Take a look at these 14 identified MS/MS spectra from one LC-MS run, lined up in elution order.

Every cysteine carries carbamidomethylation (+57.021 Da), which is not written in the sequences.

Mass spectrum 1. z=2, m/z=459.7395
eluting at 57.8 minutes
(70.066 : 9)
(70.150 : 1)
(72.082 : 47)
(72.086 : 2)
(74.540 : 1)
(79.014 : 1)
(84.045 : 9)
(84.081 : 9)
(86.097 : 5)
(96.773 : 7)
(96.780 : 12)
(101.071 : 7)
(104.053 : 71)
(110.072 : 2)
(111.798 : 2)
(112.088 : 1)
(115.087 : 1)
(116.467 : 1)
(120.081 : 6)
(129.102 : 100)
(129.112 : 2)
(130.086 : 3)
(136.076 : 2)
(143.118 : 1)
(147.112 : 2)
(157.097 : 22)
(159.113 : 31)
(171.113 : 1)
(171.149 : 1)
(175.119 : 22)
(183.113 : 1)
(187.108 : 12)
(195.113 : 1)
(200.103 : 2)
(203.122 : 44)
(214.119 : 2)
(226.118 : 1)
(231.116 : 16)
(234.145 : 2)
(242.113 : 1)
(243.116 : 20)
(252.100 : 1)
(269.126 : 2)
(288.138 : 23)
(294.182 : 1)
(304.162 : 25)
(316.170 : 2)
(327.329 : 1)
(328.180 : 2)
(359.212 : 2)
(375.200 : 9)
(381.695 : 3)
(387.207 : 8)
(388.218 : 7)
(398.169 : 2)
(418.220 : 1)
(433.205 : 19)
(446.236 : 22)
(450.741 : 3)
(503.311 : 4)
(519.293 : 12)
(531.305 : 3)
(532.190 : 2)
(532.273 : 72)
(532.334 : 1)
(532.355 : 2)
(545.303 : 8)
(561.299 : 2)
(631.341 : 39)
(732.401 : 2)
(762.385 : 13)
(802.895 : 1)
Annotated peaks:
175.119,y1 +R
304.162,y2 +E
433.205,y3 +E
532.273,y4 +V
631.341,y5 +V
762.385,y6 +M
381.695,y6^2
157.097,b2 +GV
288.138,b3 +M
387.207,b4 +V
129.102,a2
359.212,a4
203.122,internal VM-28
231.116,internal VM
72.082,Imm-V
84.045,Imm-E-18
104.053,Imm-M
112.088,Imm-R-17
129.112,Imm-R
Assignment: GVMVVEER
Probability correct: 0.99
Mods: none; Backbone bonds with an ion: 6 of 7

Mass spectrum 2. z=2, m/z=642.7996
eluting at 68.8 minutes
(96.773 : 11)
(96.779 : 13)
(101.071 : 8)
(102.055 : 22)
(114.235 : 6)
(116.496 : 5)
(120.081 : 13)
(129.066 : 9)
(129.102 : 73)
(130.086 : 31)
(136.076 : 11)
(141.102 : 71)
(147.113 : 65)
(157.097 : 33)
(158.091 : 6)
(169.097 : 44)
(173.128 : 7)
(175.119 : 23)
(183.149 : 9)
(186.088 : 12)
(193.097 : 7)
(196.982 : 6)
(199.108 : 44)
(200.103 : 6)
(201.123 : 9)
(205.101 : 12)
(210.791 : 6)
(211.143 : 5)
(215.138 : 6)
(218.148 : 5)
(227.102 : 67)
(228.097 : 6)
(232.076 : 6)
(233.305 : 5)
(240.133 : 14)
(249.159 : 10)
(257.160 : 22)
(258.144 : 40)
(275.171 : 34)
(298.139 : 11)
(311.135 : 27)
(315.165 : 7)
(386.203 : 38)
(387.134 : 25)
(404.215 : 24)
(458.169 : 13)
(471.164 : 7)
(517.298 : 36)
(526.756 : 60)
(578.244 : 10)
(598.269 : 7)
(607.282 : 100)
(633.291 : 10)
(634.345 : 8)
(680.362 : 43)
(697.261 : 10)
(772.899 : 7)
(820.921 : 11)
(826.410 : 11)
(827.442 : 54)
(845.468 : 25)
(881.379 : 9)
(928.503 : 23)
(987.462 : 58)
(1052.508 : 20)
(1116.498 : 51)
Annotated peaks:
147.113,y1 +K
275.171,y2 +Q
404.215,y3 +E
517.298,y4 +I
680.362,y5 +Y
827.442,y6 +F
987.462,y7 +C
1116.498,y8 +E
607.282,y9^2 +P
169.097,b2 +AP
298.139,b3 +E
458.169,b4 +C
881.379,b7 +FYI
129.102,y1-18
130.086,y1-17
257.160,y2-18
258.144,y2-17
386.203,y3-18
598.269,y9-18^2
141.102,a2
199.108,internal PE-28
227.102,internal PE
387.134,internal PEC
697.261,internal PECFY
101.071,Imm-Q
102.055,Imm-E
120.081,Imm-F
136.076,Imm-Y
Assignment: APECFYIEQK
Probability correct: 0.99
Mods: only the fixed ones; Backbone bonds with an ion: 9 of 9

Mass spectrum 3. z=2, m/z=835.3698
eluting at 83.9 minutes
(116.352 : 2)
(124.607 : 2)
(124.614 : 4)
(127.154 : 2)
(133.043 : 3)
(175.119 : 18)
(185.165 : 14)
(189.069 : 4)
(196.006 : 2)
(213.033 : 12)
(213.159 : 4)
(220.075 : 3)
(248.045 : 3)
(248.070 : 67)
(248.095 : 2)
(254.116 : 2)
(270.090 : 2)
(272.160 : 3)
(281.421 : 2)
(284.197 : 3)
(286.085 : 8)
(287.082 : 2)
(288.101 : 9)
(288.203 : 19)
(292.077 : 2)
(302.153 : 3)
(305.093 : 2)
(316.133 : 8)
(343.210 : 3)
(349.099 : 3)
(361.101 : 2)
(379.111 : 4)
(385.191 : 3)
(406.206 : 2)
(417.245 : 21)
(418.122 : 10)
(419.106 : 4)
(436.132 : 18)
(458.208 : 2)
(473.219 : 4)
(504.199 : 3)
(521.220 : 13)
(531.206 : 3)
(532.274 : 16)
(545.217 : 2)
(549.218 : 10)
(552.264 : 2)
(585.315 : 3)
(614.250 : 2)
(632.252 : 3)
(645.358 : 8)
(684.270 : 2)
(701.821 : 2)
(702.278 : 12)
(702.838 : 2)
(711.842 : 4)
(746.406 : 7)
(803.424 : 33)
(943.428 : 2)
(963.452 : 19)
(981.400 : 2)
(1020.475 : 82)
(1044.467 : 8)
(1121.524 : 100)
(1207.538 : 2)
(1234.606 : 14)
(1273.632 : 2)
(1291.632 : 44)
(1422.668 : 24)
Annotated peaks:
175.119,y1 +R
288.203,y2 +L
417.245,y3 +E
532.274,y4 +D
645.358,y5 +I
746.406,y6 +T
803.424,y7 +G
963.452,y8 +C
1020.475,y9 +G
1121.524,y10 +T
1234.606,y11 +L
1291.632,y12 +G
1422.668,y13 +M
711.842,y13^2
248.070,b2 +SC
379.111,b3 +M
436.132,b4 +G
549.218,b5 +L
552.264,y10-18^2
1273.632,y12-18
702.838,y13-18^2
361.101,b3-18
418.122,b4-18
531.206,b5-18
632.252,b6-18
220.075,a2
521.220,a5
189.069,internal MG
272.160,internal GLT
292.077,internal CM
302.153,internal MGL
349.099,internal CMG
133.043,Imm-C(cam)
Assignment: SCMGLTGCGTIDELR
Probability correct: 0.99
Mods: only the fixed ones; Backbone bonds with an ion: 13 of 14

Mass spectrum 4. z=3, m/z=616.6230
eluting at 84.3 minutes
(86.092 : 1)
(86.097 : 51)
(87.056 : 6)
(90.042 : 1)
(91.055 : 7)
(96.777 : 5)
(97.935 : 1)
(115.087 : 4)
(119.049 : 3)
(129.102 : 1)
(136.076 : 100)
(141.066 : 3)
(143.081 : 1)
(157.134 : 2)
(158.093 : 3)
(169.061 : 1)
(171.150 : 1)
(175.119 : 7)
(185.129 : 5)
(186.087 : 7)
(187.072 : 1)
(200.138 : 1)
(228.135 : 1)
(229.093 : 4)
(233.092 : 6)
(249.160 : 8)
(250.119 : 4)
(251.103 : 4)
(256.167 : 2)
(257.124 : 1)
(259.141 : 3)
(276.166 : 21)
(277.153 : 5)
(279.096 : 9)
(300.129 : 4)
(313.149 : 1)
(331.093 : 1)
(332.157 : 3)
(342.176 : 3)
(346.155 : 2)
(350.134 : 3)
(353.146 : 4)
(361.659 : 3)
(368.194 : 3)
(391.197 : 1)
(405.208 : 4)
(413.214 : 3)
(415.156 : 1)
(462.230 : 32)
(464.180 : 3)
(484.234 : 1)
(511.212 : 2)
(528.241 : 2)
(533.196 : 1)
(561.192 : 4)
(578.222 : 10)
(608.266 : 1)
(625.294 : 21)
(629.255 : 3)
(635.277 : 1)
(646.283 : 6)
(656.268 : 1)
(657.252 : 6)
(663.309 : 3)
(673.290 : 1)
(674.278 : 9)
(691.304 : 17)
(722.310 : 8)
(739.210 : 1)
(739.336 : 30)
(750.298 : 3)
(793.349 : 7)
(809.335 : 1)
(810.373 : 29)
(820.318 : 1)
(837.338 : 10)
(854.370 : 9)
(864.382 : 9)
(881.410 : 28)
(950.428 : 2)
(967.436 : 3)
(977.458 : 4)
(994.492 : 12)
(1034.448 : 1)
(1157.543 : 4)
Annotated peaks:
175.119,y1 +R
276.166,y2 +T
405.208,y3 +E
462.230,y4 +G
625.294,y5 +Y
313.149,y5^2
739.336,y6 +N
810.373,y7 +A
881.410,y8 +A
994.492,y9 +L
279.096,b2 +YD
350.134,b3 +A
464.180,b4 +N
578.222,b5 +N
691.304,b6 +I
854.370,b7 +Y
158.093,y1-17
259.141,y2-17
608.266,y5-17
722.310,y6-17
361.659,y6-17^2
793.349,y7-17
864.382,y8-17
977.458,y9-17
561.192,b5-17
673.290,b6-18
674.278,b6-17
837.338,b7-17
950.428,b8-17
251.103,a2
663.309,a6
115.087,internal AA-28
143.081,internal AA
157.134,internal LA-28
185.129,internal LA
186.087,internal AN
187.072,internal DA
200.138,internal NI-28
228.135,internal NI
229.093,internal NN
249.160,internal IY-28
256.167,internal LAA
257.124,internal AAN
277.153,internal IY
300.129,internal ANN
342.176,internal NNI
391.197,internal NIY
413.214,internal ANNI
415.156,internal DANN
86.097,Imm-L/I
87.056,Imm-N
136.076,Imm-Y
Assignment: YDANNIYLAANYGETR
Probability correct: 0.99
Mods: none; Backbone bonds with an ion: 14 of 15

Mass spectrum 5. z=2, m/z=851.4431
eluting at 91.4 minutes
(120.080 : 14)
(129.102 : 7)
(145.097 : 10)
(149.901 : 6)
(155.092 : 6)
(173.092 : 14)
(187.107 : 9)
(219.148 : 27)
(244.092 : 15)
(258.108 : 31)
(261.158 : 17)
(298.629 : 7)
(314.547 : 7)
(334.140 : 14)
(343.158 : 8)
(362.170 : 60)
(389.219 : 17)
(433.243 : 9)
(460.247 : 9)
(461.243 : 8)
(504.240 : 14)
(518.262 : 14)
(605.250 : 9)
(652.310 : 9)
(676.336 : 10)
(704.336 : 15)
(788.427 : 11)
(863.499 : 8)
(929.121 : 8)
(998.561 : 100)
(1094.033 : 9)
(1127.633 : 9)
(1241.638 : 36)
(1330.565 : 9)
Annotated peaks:
460.247,y4
788.427,y7 +SQI
998.561,y9 +PL
1241.638,y11 +NE
362.170,b3 +VFD
461.243,b4 +V
704.336,b6 +NE
129.102,y1-18
219.148,a2
433.243,a4
244.092,internal NE
343.158,internal VNE
120.080,Imm-F
Assignment: VFDVNEPLSQINQAK
Probability correct: 0.90
Mods: none; Backbone bonds with an ion: 5 of 14

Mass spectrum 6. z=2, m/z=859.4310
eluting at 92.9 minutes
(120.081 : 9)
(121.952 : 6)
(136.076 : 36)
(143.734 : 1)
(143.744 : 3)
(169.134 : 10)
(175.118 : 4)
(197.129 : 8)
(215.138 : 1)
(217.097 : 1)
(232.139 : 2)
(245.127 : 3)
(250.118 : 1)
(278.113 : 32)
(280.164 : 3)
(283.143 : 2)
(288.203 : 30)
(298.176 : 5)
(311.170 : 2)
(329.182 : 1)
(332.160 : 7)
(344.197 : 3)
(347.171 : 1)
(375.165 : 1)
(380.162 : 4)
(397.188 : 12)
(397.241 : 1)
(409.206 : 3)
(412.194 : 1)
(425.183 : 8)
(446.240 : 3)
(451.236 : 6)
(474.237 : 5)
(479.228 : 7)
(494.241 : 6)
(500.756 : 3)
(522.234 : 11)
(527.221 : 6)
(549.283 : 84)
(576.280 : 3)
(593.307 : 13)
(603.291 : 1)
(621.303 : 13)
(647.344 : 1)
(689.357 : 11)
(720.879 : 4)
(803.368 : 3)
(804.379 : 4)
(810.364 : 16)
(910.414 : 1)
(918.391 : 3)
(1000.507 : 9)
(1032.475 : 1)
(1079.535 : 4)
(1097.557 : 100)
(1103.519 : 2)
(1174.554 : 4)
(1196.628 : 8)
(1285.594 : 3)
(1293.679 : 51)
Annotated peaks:
175.118,y1 +R
288.203,y2 +I
689.357,y6
804.379,y7 +D
1000.507,y9 +PV
500.756,y9^2
1097.557,y10 +P
549.283,y10^2
1196.628,y11 +V
1293.679,y12 +P
647.344,y12^2
720.879,y13^2 +F
278.113,b3 +GGY
425.183,b4 +F
522.234,b5 +P
621.303,b6 +V
603.291,b6-18
250.118,a3
397.188,a4
494.241,a5
593.307,a6
169.134,internal PV-28
197.129,internal PV
245.127,internal FP
344.197,internal FPV
409.206,internal PPVD
120.081,Imm-F
136.076,Imm-Y
Assignment: GGYFPVPPVDSAQDIR
Probability correct: 0.99
Mods: none; Backbone bonds with an ion: 9 of 15

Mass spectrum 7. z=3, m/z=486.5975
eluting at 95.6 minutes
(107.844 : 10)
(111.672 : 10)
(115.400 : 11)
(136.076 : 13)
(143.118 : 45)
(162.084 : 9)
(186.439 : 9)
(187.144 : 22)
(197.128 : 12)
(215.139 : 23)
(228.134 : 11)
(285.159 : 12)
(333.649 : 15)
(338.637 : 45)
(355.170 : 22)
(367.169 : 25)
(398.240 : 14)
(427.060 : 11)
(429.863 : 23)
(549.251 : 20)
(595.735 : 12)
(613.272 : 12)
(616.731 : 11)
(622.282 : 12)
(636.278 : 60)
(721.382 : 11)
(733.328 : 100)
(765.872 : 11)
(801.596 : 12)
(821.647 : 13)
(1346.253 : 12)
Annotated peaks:
549.251,y5
636.278,y6 +S
733.328,y7 +P
367.169,y7^2
215.139,b2 +IT
197.128,b2-18
187.144,a2
228.134,internal LN
398.240,internal IGLN
Assignment: ITIGLNLPSGEMGR
Probability correct: 0.90
Mods: none; Backbone bonds with an ion: 4 of 13

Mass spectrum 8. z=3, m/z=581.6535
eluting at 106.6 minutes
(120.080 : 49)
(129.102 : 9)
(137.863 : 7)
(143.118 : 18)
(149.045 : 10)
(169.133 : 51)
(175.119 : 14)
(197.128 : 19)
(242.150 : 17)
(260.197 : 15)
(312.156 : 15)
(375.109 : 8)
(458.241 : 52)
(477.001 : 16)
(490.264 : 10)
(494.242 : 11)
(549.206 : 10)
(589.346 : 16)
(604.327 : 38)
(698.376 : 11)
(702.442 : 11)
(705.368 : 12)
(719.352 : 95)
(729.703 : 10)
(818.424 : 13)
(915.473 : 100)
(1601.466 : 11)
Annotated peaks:
175.119,y1 +R
604.327,y5
719.352,y6 +D
818.424,y7 +V
915.473,y8 +P
458.241,y8^2
698.376,b7-17
169.133,internal PV-28
197.128,internal PV
312.156,internal PVD
Assignment: ILNTSSVIPVDGLCVR
Probability correct: 0.90
Mods: only the fixed ones; Backbone bonds with an ion: 5 of 15

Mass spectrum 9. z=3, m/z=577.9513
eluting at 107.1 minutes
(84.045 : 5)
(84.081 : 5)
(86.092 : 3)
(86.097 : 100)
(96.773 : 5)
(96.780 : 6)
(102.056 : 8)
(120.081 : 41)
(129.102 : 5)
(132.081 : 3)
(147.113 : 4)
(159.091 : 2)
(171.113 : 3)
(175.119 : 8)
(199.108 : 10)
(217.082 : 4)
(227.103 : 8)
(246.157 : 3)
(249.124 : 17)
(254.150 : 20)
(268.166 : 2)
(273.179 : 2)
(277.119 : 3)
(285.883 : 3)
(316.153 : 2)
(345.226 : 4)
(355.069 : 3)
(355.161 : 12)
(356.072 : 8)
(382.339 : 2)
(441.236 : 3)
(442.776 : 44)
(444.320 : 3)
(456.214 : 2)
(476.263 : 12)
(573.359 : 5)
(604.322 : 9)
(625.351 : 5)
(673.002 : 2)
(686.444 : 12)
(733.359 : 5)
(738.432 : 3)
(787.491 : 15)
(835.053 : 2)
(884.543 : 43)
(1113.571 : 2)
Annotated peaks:
175.119,y1 +R
246.157,y2 +A
345.226,y3 +V
476.263,y4 +M
604.322,y5 +Q
733.359,y6 +E
84.045,a1
268.166,a3
171.113,internal VA
199.108,internal PE-28
227.103,internal PE
249.124,internal TF
277.119,internal FE
355.161,internal PEQ
86.097,Imm-L/I
102.056,Imm-E
120.081,Imm-F
Assignment: (-17.03)-QAIPEQTTFEQMVAR
Probability correct: 0.90
Mods: cyclisation to pyroglutamate on the N-terminus; Backbone bonds with an ion: 6 of 14
Apparently also in the isolation window: ASLPTIELALK (2+, m/z 578.35): y1 147.113, y4 444.320, y5 573.359, y6 686.444, y7 787.491, y8 884.543

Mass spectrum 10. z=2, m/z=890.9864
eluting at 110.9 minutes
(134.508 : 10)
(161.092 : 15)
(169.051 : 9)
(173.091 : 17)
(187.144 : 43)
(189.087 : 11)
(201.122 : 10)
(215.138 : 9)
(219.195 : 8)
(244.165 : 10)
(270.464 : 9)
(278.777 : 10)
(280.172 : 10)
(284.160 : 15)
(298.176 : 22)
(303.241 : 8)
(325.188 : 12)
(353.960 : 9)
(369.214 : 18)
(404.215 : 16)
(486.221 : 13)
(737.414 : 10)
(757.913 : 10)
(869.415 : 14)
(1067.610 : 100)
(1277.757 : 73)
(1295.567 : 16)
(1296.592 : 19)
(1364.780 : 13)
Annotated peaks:
244.165,y2 +PK
1067.610,y10
1277.757,y12 +PL
1364.780,y13 +S
189.087,b2 +TS
284.160,b3-18
486.221,b5-18
161.092,a2
201.122,internal SL
298.176,internal SPL
325.188,internal PVQ
Assignment: TSLDSPLPVQVLEASPK
Probability correct: 0.90
Mods: none; Backbone bonds with an ion: 5 of 16

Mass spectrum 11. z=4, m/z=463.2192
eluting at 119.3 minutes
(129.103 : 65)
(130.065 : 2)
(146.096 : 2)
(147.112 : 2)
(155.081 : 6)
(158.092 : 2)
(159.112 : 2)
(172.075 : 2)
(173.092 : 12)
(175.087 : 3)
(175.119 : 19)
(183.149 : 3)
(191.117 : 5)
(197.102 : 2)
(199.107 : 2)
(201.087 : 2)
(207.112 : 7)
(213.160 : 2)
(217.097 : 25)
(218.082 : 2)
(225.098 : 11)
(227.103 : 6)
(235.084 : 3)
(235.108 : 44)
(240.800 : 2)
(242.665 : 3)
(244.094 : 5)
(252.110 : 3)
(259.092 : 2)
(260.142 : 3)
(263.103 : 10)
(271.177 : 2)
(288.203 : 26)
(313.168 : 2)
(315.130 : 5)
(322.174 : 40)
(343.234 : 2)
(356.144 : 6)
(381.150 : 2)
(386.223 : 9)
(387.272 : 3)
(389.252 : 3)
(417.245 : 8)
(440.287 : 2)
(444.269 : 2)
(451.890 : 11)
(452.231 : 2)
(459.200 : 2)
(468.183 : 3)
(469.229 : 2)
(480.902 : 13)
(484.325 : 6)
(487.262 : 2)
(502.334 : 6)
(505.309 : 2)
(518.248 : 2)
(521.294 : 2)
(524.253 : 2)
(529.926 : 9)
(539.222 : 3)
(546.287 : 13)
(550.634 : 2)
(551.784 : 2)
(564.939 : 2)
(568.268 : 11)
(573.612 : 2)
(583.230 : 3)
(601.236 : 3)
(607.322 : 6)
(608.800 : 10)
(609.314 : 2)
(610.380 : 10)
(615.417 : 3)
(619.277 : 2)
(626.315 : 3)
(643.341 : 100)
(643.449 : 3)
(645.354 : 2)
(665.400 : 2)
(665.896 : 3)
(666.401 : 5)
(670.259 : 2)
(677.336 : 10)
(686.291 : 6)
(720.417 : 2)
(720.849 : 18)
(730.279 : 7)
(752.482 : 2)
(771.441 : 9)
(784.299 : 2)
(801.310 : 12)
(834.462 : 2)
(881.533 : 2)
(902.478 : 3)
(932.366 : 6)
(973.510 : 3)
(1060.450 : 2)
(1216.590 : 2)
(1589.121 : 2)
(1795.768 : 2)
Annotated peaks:
175.119,y1 +R
288.203,y2 +I
417.245,y3 +E
546.287,y4 +E
643.341,y5 +P
322.174,y5^2
771.441,y6 +K
386.223,y6^2
902.478,y7 +M
973.510,y8 +A
487.262,y8^2
551.784,y9^2 +E
1216.590,y10 +N
608.800,y10^2
677.336,y11^2 +H
451.890,y11^3
720.849,y12^2 +S
480.902,y12^3
529.926,y13^3 +F
568.268,y14^3 +D
263.103,b2 +FD
158.092,y1-17
271.177,y2-17
626.315,y5-17
313.168,y5-18^2
235.108,a2
173.092,internal EA-28
197.102,internal SH-28
199.107,internal PE-28
201.087,internal EA
225.098,internal SH
227.103,internal PE
244.094,internal NE
252.110,internal HN
259.092,internal EE
260.142,internal MK
315.130,internal NEA
356.144,internal PEE
381.150,internal HNE
468.183,internal SHNE
469.229,internal PEEI
Assignment: FDFSHNEAMKPEEIR
Probability correct: 0.99
Mods: none; Backbone bonds with an ion: 14 of 14

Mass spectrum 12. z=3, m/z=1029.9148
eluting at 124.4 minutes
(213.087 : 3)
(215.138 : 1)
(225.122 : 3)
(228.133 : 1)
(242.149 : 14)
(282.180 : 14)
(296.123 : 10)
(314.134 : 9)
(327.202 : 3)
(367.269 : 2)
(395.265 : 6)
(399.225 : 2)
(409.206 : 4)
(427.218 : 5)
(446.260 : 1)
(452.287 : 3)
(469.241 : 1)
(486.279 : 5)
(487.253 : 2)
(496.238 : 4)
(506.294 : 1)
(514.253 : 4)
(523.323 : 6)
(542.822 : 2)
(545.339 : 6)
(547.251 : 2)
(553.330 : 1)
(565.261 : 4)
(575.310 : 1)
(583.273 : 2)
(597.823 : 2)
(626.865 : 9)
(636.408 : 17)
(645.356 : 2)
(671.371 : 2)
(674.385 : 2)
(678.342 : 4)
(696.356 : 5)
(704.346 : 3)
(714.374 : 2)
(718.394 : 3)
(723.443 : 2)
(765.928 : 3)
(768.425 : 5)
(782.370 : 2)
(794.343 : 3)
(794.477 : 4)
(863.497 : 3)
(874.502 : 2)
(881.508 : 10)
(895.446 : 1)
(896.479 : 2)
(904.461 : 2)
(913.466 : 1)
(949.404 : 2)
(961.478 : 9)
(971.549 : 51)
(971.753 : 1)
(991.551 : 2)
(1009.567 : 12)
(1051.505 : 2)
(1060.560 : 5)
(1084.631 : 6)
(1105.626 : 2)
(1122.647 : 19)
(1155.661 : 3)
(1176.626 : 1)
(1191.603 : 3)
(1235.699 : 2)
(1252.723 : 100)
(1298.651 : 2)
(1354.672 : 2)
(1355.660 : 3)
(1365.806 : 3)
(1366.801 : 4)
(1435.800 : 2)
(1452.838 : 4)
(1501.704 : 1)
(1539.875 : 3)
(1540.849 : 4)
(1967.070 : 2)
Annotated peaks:
545.339,y5
674.385,y6 +E
874.502,y8 +SL
971.549,y9 +P
486.279,y9^2
1084.631,y10 +L
542.822,y10^2
1155.661,y11 +A
1252.723,y12 +P
626.865,y12^2
1365.806,y13 +L
1452.838,y14 +S
1539.875,y15 +S
242.149,b2 +IQ
452.287,b4 +PI
523.323,b5 +A
636.408,b6 +I
723.443,b7 +S
794.477,b8 +A
881.508,b9 +S
1009.567,b11 +GA
1122.647,b12 +L
1235.699,y12-17
225.122,b2-17
506.294,b5-17
863.497,b9-18
991.551,b11-18
1105.626,b12-17
213.087,internal PD
215.138,internal TL
282.180,internal PIA
296.123,internal PDT-18
314.134,internal PDT
395.265,internal PIAI
427.218,internal LPDT
514.253,internal PDTLS
553.330,internal PIAISA
1366.801,y13 13C
Assignment: IQPIAISASGALPDTLSSLPALPSLEGLTVR
Probability correct: 0.99
Mods: none; Backbone bonds with an ion: 19 of 30

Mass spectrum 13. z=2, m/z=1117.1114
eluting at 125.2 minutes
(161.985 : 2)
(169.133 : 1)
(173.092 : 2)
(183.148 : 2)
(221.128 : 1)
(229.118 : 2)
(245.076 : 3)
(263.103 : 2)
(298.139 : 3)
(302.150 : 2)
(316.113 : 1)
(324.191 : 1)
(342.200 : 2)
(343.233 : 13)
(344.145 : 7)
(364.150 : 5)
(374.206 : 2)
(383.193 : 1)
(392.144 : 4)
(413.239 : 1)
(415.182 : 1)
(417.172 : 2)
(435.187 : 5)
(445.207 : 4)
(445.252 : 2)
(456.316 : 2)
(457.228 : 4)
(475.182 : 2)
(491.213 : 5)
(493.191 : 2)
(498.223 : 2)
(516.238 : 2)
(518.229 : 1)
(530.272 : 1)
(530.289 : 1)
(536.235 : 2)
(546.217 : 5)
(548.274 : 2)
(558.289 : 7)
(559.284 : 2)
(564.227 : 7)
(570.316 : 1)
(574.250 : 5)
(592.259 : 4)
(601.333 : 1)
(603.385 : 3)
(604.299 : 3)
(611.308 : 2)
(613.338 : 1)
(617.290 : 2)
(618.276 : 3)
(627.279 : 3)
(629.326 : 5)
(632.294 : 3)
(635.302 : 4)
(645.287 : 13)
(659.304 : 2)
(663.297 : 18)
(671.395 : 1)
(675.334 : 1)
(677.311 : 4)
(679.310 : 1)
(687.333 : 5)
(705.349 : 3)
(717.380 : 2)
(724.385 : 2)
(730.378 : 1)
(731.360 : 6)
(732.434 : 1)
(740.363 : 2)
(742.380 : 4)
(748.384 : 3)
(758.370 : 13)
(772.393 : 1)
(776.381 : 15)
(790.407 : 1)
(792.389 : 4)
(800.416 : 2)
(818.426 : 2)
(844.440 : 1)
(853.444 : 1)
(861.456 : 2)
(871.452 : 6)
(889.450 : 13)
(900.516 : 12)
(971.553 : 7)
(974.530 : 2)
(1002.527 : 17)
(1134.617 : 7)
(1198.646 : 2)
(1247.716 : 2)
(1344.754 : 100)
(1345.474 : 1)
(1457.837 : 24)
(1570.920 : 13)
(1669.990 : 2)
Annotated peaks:
343.233,y3 +PVK
456.316,y4 +I
603.385,y5 +F
732.434,y6 +E
900.516,y8 +PA
971.553,y9 +A
1134.617,y10 +Y
1344.754,y12 +PI
1457.837,y13 +L
1570.920,y14 +I
1669.990,y15 +V
173.092,b2 +AT
435.187,b4 +FD
564.227,b5 +E
663.297,b6 +V
776.381,b7 +I
302.150,b3-18
417.172,b4-18
546.217,b5-18
645.287,b6-18
758.370,b7-18
871.452,b8-18
536.235,a5
635.302,a6
748.384,a7
229.118,internal EV
245.076,internal DE
263.103,internal FD
298.139,internal PAE
324.191,internal EVI-18
342.200,internal EVI
344.145,internal DEV
364.150,internal TFD
374.206,internal PIY
392.144,internal FDE
445.207,internal PAEF
457.228,internal DEVI
491.213,internal FDEV
493.191,internal TFDE
558.289,internal PAEFI
Assignment: ATFDEVILPIYAPAEFIPVK
Probability correct: 0.99
Mods: none; Backbone bonds with an ion: 13 of 19

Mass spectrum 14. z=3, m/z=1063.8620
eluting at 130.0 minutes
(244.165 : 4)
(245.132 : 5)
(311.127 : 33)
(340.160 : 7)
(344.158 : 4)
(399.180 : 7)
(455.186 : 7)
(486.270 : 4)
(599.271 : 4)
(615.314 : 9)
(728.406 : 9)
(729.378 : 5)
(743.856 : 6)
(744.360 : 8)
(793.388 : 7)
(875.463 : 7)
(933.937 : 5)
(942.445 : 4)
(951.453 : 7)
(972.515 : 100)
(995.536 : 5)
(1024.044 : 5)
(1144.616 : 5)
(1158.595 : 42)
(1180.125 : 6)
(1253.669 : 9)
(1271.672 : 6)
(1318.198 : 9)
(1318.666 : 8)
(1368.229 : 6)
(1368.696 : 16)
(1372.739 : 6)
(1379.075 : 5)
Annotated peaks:
244.165,y2 +PK
486.270,y4 +QN
615.314,y5 +E
728.406,y6 +L
875.463,y7 +F
972.515,y8 +P
1158.595,y9 +W
1271.672,y10 +L
1372.739,y11 +T
455.186,b4
743.856,b13^2
793.388,b14^2 +V
1253.669,y10-18
951.453,b17-17^2
340.160,internal PNQ
344.158,internal NQT
744.360,b13^2 13C
Assignment: DPNQTEFAQAVREVMTTLWPFLEQNPK
Probability correct: 0.90
Mods: none; Backbone bonds with an ion: 12 of 26

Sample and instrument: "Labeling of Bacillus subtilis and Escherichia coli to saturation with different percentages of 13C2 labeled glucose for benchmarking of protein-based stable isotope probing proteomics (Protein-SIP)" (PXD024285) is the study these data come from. The study covers Escherichia coli and Bacillus subtilis subsp. subtilis 6051-HGW. The sample: strain: K12; material: cells; medium: M9 minimal medium with glucose; treatment: glucose-2-13C labeling; dose: 0% 13C2 glucose (natural abundance). Digest: trypsin. The spectra come from Q Exactive Plus, and fragmentation was by HCD.